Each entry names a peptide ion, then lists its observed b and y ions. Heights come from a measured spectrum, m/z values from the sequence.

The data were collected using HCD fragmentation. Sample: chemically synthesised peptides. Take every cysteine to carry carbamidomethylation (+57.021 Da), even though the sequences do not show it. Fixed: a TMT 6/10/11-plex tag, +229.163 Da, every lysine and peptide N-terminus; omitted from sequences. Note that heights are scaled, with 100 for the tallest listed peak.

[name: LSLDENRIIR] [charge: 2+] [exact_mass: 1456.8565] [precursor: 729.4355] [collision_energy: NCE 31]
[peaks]
175.119(64) = y1
288.203(6) = y2
343.254(25) = b1
400.741(9) = y6++
401.287(8) = y3
430.286(13) = b2
529.296(13) = b7++
543.370(11) = b3
557.388(7) = y4
558.312(7) = y9++
585.838(6) = b8++
642.380(27) = b9++
658.397(100) = b4
671.431(25) = y5
787.440(33) = b5
800.474(76) = y6
901.483(9) = b6
915.501(7) = y7
1028.585(4) = y8
1057.584(8) = b7
1115.617(18) = y9
1170.668(5) = b8
1283.752(53) = b9
$$$$

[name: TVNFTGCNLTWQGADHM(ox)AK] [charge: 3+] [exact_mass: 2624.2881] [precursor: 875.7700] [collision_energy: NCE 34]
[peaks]
331.218(36) = b1
366.207(39) = y4++
376.276(68) = y1
423.721(11) = y5++
430.286(36) = b2
447.313(100) = y2
487.750(21) = y7++
544.329(43) = b3
594.348(32) = y3
644.819(18) = y9++
691.398(57) = b4
731.407(32) = y4
792.445(71) = b5
846.434(25) = y5
849.467(57) = b6
917.471(7) = y6
974.493(36) = y7
1009.497(29) = b7
1102.551(11) = y8
1123.540(43) = b8
1236.624(36) = b9
1337.672(39) = b10
$$$$

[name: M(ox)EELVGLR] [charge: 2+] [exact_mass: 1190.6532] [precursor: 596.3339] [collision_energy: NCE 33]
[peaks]
175.119(100) = y1
288.203(5) = y2
345.224(10) = y3
377.206(8) = b1
444.293(7) = y4
506.248(6) = b2
557.377(33) = y5
635.291(14) = b3
686.420(21) = y6
748.375(17) = b4
815.462(22) = y7
847.443(12) = b5
904.465(18) = b6
1017.549(5) = b7
$$$$

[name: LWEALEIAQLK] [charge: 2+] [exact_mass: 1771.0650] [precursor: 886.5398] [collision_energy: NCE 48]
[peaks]
343.254(100) = b1
376.276(43) = y1
489.360(21) = y2
529.334(35) = b2
617.418(8) = y3
658.376(76) = b3
688.456(11) = y4
729.413(56) = b4
801.540(4) = y5
842.497(28) = b5
930.582(3) = y6
971.540(30) = b6
1084.624(6) = b7
1155.661(2) = b8
$$$$

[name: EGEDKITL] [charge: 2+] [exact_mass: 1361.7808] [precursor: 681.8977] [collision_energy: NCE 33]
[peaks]
233.150(4) = y2
359.213(38) = b1
416.234(6) = b2
509.284(44) = b5++
545.277(19) = b3
565.827(100) = b6++
616.350(86) = b7++
660.304(96) = b4
703.492(87) = y4
818.518(12) = y5
947.561(3) = y6
1004.583(22) = y7
$$$$

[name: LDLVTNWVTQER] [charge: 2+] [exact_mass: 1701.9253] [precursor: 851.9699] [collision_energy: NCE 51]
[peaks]
175.119(33) = y1
304.162(8) = y2
343.254(19) = b1
432.220(3) = y3
458.281(100) = b2
533.268(3) = y4
571.365(36) = b3
632.336(2) = y5
670.434(18) = b4
771.481(6) = b5
818.416(1) = y6
885.524(8) = b6
$$$$

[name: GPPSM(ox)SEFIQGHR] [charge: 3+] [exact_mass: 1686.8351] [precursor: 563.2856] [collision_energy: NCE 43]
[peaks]
175.119(85) = y1
287.192(100) = b1
312.178(8) = y2
369.199(26) = y3
384.244(42) = b2
497.258(41) = y4
568.329(42) = b4
610.342(26) = y5
715.365(8) = b5
757.410(31) = y6
802.397(3) = b6
886.453(7) = y7
931.439(6) = b7
973.485(9) = y8
$$$$

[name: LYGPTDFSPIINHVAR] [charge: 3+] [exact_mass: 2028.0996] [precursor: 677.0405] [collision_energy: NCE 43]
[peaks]
175.119(26) = y1
241.645(3) = y4++
246.156(11) = y2
298.667(5) = y5++
343.254(55) = b1
345.224(12) = y3
355.209(2) = y6++
411.751(2) = y7++
460.277(3) = y8++
482.283(17) = y4
506.318(51) = b2
563.339(100) = b3
596.326(34) = y5
709.410(43) = y6
761.440(13) = b5
822.494(21) = y7
876.466(86) = b6
919.547(57) = y8
1006.579(12) = y9
1023.535(6) = b7
1110.567(5) = b8
1153.648(4) = y10
$$$$

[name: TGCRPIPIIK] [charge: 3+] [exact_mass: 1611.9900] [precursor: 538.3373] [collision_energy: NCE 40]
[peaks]
331.218(11) = b1
350.252(8) = y4++
352.689(26) = b4++
376.276(49) = y1
388.239(15) = b2
401.216(6) = b5++
457.758(9) = b6++
489.360(58) = y2
506.284(9) = b7++
533.371(1) = y7++
548.270(19) = b3
562.826(16) = b8++
602.444(19) = y3
613.386(1) = y8++
619.368(7) = b9++
641.897(6) = y9++
699.497(100) = y4
704.371(4) = b4
801.424(1) = b5
812.581(4) = y5
909.633(15) = y6
914.508(3) = b6
1124.645(6) = b8
1237.729(3) = b9
$$$$

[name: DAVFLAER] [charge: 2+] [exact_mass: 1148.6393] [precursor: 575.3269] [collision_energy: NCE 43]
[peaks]
175.119(100) = y1
304.162(7) = y2
318.179(15) = y5++
345.197(43) = b1
375.199(10) = y3
416.234(57) = b2
488.283(7) = y4
515.303(96) = b3
635.351(12) = y5
662.371(86) = b4
734.420(6) = y6
775.455(22) = b5
805.457(40) = y7
846.492(7) = b6
$$$$

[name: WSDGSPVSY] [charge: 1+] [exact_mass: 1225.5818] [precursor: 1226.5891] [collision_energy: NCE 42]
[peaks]
182.081(4) = y1
269.113(6) = y2
416.250(48) = b1
465.234(2) = y4
503.282(21) = b2
618.308(100) = b3
675.330(33) = b4
762.362(16) = b5
859.415(3) = b6
958.483(1) = b7
$$$$

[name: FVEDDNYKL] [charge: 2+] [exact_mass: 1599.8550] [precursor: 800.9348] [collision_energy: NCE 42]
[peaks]
377.239(100) = b1
476.307(34) = b2
489.360(35) = y2
605.350(23) = b3
652.423(16) = y3
720.377(35) = b4
735.387(3) = b8++
766.466(22) = y4
835.404(50) = b5
881.493(13) = y5
949.446(25) = b6
996.520(6) = y6
1112.510(9) = b7
1125.562(5) = y7
1224.631(6) = y8
$$$$